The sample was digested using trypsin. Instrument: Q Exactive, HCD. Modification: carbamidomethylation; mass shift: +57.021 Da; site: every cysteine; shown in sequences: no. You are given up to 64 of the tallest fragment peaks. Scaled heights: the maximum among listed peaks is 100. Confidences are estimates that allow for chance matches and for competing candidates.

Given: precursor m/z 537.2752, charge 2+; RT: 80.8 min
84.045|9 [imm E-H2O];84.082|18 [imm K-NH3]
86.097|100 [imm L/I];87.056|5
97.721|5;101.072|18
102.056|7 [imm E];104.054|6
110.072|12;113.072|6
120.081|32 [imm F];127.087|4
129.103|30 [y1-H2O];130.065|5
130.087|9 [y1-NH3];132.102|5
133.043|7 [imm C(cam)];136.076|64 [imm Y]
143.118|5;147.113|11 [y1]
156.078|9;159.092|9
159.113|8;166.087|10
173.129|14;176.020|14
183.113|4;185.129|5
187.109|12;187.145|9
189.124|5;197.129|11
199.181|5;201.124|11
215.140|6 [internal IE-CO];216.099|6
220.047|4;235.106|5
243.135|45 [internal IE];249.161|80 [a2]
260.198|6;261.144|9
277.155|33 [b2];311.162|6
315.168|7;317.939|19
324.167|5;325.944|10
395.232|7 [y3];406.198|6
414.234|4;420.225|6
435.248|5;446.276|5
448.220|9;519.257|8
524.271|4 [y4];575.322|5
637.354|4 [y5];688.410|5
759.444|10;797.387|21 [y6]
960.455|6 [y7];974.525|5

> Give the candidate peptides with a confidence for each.
LYCIETFK
Certainty: very strong, 99%

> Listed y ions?
y1, y3, y4, y5, y6 and y7.